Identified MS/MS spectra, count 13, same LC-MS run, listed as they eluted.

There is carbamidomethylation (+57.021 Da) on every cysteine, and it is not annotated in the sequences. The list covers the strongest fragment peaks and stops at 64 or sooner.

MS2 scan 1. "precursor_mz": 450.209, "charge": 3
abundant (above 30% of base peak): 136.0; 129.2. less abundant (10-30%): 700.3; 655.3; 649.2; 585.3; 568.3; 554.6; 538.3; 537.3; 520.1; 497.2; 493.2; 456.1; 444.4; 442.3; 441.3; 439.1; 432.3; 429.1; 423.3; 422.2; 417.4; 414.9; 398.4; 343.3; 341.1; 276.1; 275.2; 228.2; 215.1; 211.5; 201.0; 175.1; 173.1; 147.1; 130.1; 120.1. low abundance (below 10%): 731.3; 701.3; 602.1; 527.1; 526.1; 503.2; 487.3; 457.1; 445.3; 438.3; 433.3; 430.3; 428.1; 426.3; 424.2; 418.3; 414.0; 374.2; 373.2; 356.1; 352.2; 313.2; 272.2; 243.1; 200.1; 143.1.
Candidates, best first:
1) KEDM(ox)EYDFKK | 99%
Bond coverage: 7 of 9; From protein: ZP domain-containing protein (A0A913X4J0); Organism: Exaiptasia diaphana; Observed mass: 1347.605 Da
Peak annotations: 120.1 is imm F, 136.0 is imm Y, 147.1 is y1, 275.2 is y2, 356.1 is b3-NH3, 373.2 is b3, 422.2 is y3, 520.1 is b4, 537.3 is y4, 538.3 is y4 M+1, 649.2 is b5, 700.3 is y5

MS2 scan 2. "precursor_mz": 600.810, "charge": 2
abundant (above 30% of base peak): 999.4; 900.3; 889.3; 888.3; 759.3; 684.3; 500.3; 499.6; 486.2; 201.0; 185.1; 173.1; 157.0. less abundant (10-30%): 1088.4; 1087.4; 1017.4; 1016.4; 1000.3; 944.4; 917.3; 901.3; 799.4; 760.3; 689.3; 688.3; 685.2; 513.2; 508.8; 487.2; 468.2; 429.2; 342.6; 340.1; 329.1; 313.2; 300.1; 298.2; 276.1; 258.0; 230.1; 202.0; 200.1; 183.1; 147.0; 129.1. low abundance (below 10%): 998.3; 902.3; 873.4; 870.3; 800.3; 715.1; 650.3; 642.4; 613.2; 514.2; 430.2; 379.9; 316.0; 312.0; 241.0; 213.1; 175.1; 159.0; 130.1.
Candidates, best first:
1) IAQEASDPLEK | 99%
Bond coverage: 8 of 10; From protein: EF-hand domain-containing protein (A0A913X2K3); Organism: Exaiptasia diaphana; Observed mass: 1199.605 Da
Peak annotations: 147.0 is y1, 157.0 is a2, 185.1 is b2, 258.0 is y2-H2O, 276.1 is y2, 313.2 is b3, 486.2 is y4, 487.2 is y4 M+1, 508.8 is y9^2+, 513.2 is b5, 688.3 is y6, 689.3 is y6 M+1, 715.1 is b7, 759.3 is y7, 760.3 is y7 M+1, 870.3 is y8-H2O, 888.3 is y8, 889.3 is y8 M+1, 998.3 is y9-H2O, 999.4 is y9-NH3, 1000.3 is y9-NH3 M+1, 1016.4 is y9, 1017.4 is y9 M+1, 1087.4 is y10, 1088.4 is y10 M+1

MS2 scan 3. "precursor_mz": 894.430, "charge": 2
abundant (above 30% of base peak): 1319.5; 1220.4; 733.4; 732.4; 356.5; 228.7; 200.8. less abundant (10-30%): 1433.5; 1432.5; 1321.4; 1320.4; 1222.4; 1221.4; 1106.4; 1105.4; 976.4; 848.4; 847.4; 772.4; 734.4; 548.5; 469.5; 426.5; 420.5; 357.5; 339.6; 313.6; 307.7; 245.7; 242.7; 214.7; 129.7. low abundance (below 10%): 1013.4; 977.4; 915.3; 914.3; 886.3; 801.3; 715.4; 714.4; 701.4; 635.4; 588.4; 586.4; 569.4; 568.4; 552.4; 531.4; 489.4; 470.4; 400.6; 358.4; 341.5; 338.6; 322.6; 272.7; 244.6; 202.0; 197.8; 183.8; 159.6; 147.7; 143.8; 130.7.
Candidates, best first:
1) NLQIVDEEDPSQICK | 99%
Bond coverage: 9 of 14; Observed mass: 1786.845 Da
Peak annotations: 356.5 is b3, 357.5 is b3 M+1, 469.5 is b4, 470.4 is b4 M+1, 531.4 is y4-NH3, 548.5 is y4, 568.4 is b5, 635.4 is y5, 714.4 is y6-H2O, 715.4 is y6-NH3, 732.4 is y6, 733.4 is y6 M+1, 847.4 is y7, 848.4 is y7 M+1, 976.4 is y8, 977.4 is y8 M+1, 1105.4 is y9, 1106.4 is y9 M+1, 1220.4 is y10, 1221.4 is y10 M+1, 1319.5 is y11, 1320.4 is y11 M+1, 1432.5 is y12, 1433.5 is y12 M+1

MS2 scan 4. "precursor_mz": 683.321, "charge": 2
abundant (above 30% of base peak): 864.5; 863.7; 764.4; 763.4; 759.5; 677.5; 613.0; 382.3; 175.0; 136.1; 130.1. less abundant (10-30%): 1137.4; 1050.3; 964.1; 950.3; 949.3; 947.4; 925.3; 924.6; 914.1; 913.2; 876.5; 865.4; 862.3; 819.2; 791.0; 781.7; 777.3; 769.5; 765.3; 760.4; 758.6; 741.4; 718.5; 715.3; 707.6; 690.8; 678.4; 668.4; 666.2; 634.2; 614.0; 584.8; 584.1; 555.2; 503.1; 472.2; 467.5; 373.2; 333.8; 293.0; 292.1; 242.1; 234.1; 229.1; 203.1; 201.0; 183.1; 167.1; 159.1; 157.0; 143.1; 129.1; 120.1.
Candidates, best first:
1) LDSTSFYETFR | 90%
Bond coverage: 6 of 10; From protein: EF-hand domain-containing protein (A0A913YMN2); Organism: Exaiptasia diaphana; Observed mass: 1364.627 Da
Peak annotations: 120.1 is imm F, 136.1 is imm Y, 157.0 is y1-H2O, 175.0 is y1, 201.0 is a2, 229.1 is b2, 715.3 is y5, 862.3 is y6, 949.3 is y7, 950.3 is y7 M+1, 1050.3 is y8, 1137.4 is y9

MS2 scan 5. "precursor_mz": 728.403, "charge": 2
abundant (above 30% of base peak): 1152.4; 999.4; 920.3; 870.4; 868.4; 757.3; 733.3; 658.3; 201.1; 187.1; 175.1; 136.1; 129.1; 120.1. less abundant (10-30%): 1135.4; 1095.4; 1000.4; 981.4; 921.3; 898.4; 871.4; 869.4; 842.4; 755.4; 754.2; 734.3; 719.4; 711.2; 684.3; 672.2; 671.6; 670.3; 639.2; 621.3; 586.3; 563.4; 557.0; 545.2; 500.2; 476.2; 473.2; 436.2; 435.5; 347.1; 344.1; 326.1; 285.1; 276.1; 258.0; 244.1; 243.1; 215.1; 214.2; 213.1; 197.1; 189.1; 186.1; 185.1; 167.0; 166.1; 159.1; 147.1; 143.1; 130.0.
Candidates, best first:
1) ITELEHFLNLAR | 99%
Bond coverage: 7 of 11; From protein: Uncharacterized protein (A0A913WWE5); Organism: Exaiptasia diaphana; Observed mass: 1454.791 Da
Peak annotations: 120.1 is imm F, 175.1 is y1, 187.1 is a2, 197.1 is b2-H2O, 215.1 is b2, 326.1 is b3-H2O, 344.1 is b3, 473.2 is y4, 500.2 is y8^2+, 557.0 is y9^2+, 586.3 is y5 or b5, 621.3 is y10^2+, 719.4 is precursor-H2O^2+, 733.3 is y6, 734.3 is y6 M+1, 842.4 is a7, 870.4 is y7, 871.4 is y7 M+1, 999.4 is y8, 1000.4 is y8 M+1

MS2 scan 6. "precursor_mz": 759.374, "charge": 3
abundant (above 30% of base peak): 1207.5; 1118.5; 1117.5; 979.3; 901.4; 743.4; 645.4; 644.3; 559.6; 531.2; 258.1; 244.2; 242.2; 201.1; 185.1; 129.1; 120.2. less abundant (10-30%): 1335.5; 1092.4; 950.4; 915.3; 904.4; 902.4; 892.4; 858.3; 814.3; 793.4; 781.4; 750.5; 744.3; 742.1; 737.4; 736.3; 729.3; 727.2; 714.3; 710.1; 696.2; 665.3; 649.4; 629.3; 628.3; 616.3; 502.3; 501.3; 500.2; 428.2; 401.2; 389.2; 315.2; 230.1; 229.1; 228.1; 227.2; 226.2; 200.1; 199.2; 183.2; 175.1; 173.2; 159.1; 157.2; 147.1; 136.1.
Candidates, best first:
1) INGDTDIEGPESFSAVITADPK | 98%
Bond coverage: 11 of 21; From protein: Calx-beta domain-containing protein (A0A913YH66); Organism: Exaiptasia diaphana; Observed mass: 2275.100 Da
Peak annotations: 120.2 is imm F, 129.1 is y1-H2O, 147.1 is y1, 226.2 is y2-H2O, 227.2 is y2-NH3, 244.2 is y2, 531.2 is y5, 616.3 is b6, 644.3 is y6, 710.1 is y14^2+, 729.3 is b7, 743.4 is y7, 744.3 is y7 M+1, 814.3 is y8, 858.3 is b8, 901.4 is y9, 902.4 is y9 M+1, 915.3 is b9, 950.4 is b19-H2O^2+

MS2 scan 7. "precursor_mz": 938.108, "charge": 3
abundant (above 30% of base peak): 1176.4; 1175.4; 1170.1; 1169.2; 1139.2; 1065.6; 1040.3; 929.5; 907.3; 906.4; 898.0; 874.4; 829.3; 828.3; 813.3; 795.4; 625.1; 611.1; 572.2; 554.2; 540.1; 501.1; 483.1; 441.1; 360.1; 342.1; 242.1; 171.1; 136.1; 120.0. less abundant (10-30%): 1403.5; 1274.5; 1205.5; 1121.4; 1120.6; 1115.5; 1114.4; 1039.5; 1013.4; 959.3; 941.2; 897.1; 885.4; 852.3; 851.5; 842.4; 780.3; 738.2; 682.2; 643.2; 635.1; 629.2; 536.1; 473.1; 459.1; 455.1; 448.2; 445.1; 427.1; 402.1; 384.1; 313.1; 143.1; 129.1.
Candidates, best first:
1) GLAYAPYCDVLWCETGKPNLEEAR | 90%
Bond coverage: 10 of 23; From protein: isocitrate lyase (A0A913XJH8); Organism: Exaiptasia diaphana; Observed mass: 2811.302 Da
Peak annotations: 136.1 is imm Y, 143.1 is a2, 171.1 is b2, 242.1 is b3, 448.2 is a5, 795.4 is y13^2+, 828.3 is y7, 829.3 is y7 M+1, 959.3 is y16^2+, 1013.4 is y9, 1114.4 is y10, 1115.5 is y10 M+1, 1120.6 is y18^2+, 1169.2 is y19^2+, 1205.5 is b11-H2O, 1403.5 is y12

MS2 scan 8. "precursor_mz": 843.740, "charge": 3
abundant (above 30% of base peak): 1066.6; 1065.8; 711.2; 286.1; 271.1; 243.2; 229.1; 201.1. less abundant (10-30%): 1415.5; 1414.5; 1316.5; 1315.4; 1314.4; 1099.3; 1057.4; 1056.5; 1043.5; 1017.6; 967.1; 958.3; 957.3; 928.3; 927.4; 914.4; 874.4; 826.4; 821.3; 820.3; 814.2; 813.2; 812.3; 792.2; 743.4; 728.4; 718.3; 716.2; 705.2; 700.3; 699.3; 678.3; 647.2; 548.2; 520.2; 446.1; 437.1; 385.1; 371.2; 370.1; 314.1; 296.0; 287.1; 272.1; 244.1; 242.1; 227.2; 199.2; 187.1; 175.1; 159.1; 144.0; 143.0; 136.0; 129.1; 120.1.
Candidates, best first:
1) DLGLPTDAYVAVEEVHDDGSPTTK | 99%
Bond coverage: 12 of 23; From protein: 26S proteasome non-ATPase regulatory subunit 7 (A0A913WRM1); Organism: Exaiptasia diaphana; Observed mass: 2528.198 Da
Peak annotations: 129.1 is y1-H2O, 136.0 is imm Y, 175.1 is y3^2+, 201.1 is a2, 229.1 is b2, 286.1 is b3, 371.2 is a4, 446.1 is y4, 705.2 is y7, 711.2 is y20^3+, 728.4 is b14-H2O^2+, 820.3 is y8, 957.3 is y9, 958.3 is y9 M+1, 967.1 is y18^2+, 1017.6 is y19^2+, 1056.5 is y10, 1065.8 is y20^2+, 1314.4 is y12

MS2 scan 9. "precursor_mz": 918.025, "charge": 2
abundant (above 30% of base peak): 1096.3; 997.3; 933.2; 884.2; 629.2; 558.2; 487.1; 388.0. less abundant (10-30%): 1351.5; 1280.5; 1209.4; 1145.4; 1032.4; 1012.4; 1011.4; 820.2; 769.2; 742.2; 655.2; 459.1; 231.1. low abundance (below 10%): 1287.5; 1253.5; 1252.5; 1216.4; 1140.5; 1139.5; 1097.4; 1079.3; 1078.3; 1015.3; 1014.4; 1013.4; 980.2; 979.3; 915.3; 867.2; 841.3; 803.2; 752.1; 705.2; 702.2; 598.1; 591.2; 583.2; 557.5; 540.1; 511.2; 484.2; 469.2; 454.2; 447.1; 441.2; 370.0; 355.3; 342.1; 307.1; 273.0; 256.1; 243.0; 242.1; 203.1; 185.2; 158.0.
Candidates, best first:
1) ELIQVLQPIVAAQQER | 90%
Bond coverage: 5 of 15; From protein: Tryptophan--tRNA ligase, cytoplasmic (A0A913XCH3); Organism: Exaiptasia diaphana; Observed mass: 1834.035 Da
Peak annotations: 158.0 is y1-NH3, 484.2 is b4, 583.2 is b5, 702.2 is y6, 1011.4 is y9, 1012.4 is y9 M+1, 1139.5 is y10, 1140.5 is y10 M+1

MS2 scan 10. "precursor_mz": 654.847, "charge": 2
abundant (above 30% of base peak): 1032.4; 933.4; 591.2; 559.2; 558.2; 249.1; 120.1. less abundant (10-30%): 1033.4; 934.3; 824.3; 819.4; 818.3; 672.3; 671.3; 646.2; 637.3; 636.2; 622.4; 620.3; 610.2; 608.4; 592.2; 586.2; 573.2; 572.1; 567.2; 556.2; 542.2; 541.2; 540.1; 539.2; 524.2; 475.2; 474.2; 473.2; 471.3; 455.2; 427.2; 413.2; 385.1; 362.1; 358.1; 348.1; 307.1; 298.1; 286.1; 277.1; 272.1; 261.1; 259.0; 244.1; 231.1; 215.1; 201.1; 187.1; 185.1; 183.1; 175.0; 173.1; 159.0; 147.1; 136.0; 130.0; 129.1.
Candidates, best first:
1) EFVDFLPLSNK | 99%
Bond coverage: 7 of 10; Observed mass: 1307.679 Da
Peak annotations: 120.1 is imm F, 147.1 is y1, 249.1 is a2, 259.0 is b2-H2O, 261.1 is y2, 277.1 is b2, 348.1 is y3 or a3, 358.1 is b3-H2O, 473.2 is b4-H2O, 541.2 is y5-NH3, 558.2 is y5, 559.2 is y5 M+1, 610.2 is a5, 671.3 is y6, 672.3 is y6 M+1, 818.3 is y7, 933.4 is y8, 934.3 is y8 M+1, 1032.4 is y9, 1033.4 is y9 M+1

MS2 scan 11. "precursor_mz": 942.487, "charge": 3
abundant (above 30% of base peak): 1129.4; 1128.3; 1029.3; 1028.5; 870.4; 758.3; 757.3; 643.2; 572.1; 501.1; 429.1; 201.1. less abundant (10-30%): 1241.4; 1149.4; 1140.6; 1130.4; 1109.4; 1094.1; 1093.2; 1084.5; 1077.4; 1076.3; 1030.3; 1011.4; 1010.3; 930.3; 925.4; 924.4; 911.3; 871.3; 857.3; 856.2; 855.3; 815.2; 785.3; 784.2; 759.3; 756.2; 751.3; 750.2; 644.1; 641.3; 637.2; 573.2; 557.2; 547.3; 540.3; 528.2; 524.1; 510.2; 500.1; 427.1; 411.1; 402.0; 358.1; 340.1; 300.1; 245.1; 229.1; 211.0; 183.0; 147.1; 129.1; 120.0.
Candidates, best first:
1) EVEAVIPEHCIFASNTSALPISEIAK | 90%
Bond coverage: 12 of 25; From protein: Trifunctional enzyme subunit alpha, mitochondrial (A0A913Y906); Organism: Exaiptasia diaphana; Observed mass: 2824.439 Da
Peak annotations: 120.0 is imm F, 147.1 is y1, 201.1 is a2, 211.0 is b2-H2O, 229.1 is b2, 340.1 is b3-H2O, 358.1 is b3, 411.1 is b4-H2O, 429.1 is b4, 500.1 is a5, 510.2 is b5-H2O, 528.2 is b5, 547.3 is y5, 641.3 is b6, 757.3 is y7, 758.3 is y7 M+1, 870.4 is y8, 871.3 is y8 M+1, 911.3 is y17^2+, 1028.5 is y10, 1093.2 is y20^2+, 1129.4 is y11, 1130.4 is y11 M+1, 1149.4 is y21^2+

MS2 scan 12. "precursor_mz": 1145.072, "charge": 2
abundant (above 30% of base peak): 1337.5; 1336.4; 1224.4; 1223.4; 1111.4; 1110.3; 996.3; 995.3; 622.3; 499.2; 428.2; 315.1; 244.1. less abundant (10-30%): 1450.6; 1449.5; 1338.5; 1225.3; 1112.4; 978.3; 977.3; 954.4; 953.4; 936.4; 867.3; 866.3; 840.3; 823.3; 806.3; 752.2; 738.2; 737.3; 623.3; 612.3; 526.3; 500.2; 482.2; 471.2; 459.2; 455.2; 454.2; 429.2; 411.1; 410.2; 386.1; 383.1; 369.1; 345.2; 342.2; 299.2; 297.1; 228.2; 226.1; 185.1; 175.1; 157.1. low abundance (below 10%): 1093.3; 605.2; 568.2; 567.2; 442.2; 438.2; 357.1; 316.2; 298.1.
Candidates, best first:
1) AINEALNNLLIDEEDYNGLR | 99%
Bond coverage: 16 of 19; From protein: Clathrin heavy chain (A0A913Y4L1); Organism: Exaiptasia diaphana; Observed mass: 2288.129 Da
Peak annotations: 157.1 is a2 or y1-H2O, 175.1 is y1, 185.1 is b2, 299.2 is b3, 345.2 is y3, 410.2 is b4-H2O, 411.1 is b4-NH3, 428.2 is b4, 429.2 is b4 M+1, 442.2 is y4-NH3, 459.2 is y4, 471.2 is a5, 482.2 is b5-NH3, 499.2 is b5, 500.2 is b5 M+1, 605.2 is y5-NH3, 612.3 is b6, 622.3 is y5, 623.3 is y5 M+1, 737.3 is y6, 738.2 is y6 M+1, 823.3 is b8-NH3, 840.3 is b8, 866.3 is y7, 867.3 is y7 M+1, 936.4 is b9-NH3, 953.4 is b9, 954.4 is b9 M+1, 977.3 is y8-H2O, 995.3 is y8, 996.3 is y8 M+1, 1110.3 is y9, 1111.4 is y9 M+1, 1223.4 is y10, 1224.4 is y10 M+1, 1336.4 is y11, 1337.5 is y11 M+1, 1449.5 is y12, 1450.6 is y12 M+1

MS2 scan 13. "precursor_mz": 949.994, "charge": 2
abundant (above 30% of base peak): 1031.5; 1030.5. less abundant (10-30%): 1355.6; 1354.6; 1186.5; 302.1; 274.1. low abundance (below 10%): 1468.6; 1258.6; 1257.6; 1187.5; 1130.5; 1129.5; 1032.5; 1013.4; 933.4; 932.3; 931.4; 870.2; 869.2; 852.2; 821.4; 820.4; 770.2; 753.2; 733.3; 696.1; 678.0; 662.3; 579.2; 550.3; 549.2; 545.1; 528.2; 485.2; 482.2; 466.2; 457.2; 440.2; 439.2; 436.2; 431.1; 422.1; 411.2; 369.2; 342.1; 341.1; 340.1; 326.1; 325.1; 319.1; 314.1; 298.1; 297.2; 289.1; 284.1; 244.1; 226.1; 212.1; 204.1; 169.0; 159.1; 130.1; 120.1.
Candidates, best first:
1) DWENPAGVPISAILFGGR | 99%
Bond coverage: 13 of 17; Observed mass: 1897.973 Da
Peak annotations: 120.1 is imm F, 159.1 is imm W, 274.1 is a2, 284.1 is b2-H2O, 289.1 is y3, 302.1 is b2, 431.1 is b3, 436.2 is y4, 528.2 is b4-NH3, 545.1 is b4, 549.2 is y5, 662.3 is y6, 696.1 is b6-NH3, 733.3 is y7, 753.2 is b7-NH3, 770.2 is b7, 820.4 is y8, 821.4 is y8 M+1, 852.2 is b8-NH3, 869.2 is b8, 870.2 is b8 M+1, 1013.4 is y10-NH3, 1030.5 is y10, 1031.5 is y10 M+1, 1129.5 is y11, 1130.5 is y11 M+1, 1186.5 is y12, 1187.5 is y12 M+1, 1257.6 is y13, 1258.6 is y13 M+1, 1354.6 is y14, 1355.6 is y14 M+1, 1468.6 is y15

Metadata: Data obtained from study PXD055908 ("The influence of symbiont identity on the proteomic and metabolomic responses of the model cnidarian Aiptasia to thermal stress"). The sample was obtained from Exaiptasia diaphana. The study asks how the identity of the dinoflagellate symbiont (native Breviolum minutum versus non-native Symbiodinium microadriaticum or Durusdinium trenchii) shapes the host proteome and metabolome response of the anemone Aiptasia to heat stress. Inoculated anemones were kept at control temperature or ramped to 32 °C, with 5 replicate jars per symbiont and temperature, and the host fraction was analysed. Sample details: material: host tissue fraction (symbionts removed). The enzyme used for digestion was trypsin. Instrument = Orbitrap Fusion Lumos; fragmentation = HCD. Fragment masses are of low resolution, good to about 0.5 m/z.